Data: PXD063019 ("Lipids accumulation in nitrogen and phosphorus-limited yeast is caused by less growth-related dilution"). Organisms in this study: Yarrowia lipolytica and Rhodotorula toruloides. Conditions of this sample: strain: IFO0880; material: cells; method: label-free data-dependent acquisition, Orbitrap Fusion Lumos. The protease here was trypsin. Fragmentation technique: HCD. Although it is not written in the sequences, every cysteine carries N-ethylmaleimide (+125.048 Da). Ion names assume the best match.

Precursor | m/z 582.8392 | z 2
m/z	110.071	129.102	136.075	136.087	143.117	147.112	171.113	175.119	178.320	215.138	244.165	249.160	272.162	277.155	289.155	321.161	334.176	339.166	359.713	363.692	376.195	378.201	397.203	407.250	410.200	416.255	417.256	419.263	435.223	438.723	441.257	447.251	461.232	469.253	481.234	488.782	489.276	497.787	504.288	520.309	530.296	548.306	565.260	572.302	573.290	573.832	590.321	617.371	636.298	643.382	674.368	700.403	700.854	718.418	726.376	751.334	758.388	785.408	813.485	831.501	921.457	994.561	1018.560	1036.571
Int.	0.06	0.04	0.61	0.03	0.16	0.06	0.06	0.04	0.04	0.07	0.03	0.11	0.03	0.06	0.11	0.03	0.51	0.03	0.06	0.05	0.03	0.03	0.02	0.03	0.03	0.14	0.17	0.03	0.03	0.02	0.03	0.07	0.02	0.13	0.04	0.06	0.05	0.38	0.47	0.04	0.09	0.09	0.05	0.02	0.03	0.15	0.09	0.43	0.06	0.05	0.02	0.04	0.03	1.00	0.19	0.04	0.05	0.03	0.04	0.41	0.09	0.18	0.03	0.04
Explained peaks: 147.112 y1; 417.256 y4; 504.288 y5; 617.371 y6; 718.418 y7; 359.713 y7++; 831.501 y8; 416.255 y8++; 994.561 y9; 497.787 y9++; 171.113 b2; 334.176 b3; 548.306 b5; 1018.560 b10; 129.102 y1-H2O; 700.403 y7-H2O; 813.485 y8-H2O; 407.250 y8-H2O++; 488.782 y9-H2O++; 489.276 y9-NH3++; 530.296 b5-H2O; 643.382 b6-H2O; 143.117 a2; 520.309 a5; 573.832 p-H2O++; 215.138 int LT; 249.160 int LY-CO; 277.155 int LY; 378.201 int YLT; 136.075 imm(Y)
Plausible peptides:
- GLYLTLSGGRK, probability 0.50
- GIYLTLSGGRK, probability 0.50
Measured neutral mass: 1163.664 Da